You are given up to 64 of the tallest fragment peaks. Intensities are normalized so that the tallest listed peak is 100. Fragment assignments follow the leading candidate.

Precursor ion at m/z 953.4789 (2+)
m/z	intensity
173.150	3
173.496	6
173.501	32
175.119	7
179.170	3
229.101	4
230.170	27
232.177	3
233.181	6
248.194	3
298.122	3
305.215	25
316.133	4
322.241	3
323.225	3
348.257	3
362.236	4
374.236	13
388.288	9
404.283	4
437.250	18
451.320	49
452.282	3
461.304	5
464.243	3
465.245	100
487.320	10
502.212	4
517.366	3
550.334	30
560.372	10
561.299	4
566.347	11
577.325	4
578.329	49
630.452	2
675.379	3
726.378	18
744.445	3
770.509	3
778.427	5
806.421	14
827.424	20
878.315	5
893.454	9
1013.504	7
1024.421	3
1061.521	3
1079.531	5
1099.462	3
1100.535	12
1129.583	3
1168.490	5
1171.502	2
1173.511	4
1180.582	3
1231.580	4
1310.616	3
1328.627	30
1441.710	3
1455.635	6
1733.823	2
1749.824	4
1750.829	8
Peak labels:
ion	m/z
y1 +K[+304.2071]	451.32
y2 +D	566.35
y3 +C[+57.0215]	726.38
y4 +T	827.42
y5 +W	1013.50
y6 +S	1100.54
y7 +M	1231.58
y8 +P	1328.63
y9 +I	1441.71
b1 +[+304.2071]-C[+57.0215]	465.25
b2 +I	578.33
b3 +P	675.38
b4 +M	806.42
b5 +S	893.45
b6 +W	1079.53
b7 +T	1180.58
b9 +C[+57.0215]D	1455.64
y8-H2O	1310.62
b6-H2O	1061.52
a1	437.25
a2	550.33
a4	778.43
PM internal	229.10
PMS-H2O internal	298.12
PMS internal	316.13
PMSW internal	502.21
tag ion	305.22
What it could be: {"[+304.2071]-C[+57.0215]IPMSWTC[+57.0215]DK[+304.2071]": "very strong"}
Elemental formula: C70[13C]14H134N16[15N]4O23S3 | Mass error: -0.6 ppm | Bond coverage: 9 of 9 | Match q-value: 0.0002 | Taxon: Rattus norvegicus | Observed mass: 1904.943 Da

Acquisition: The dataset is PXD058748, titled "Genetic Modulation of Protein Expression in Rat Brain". The sample was prepared from Rattus norvegicus. Sample details: material: whole brain. Proteolysis: trypsin. Setup: Orbitrap Fusion, HCD.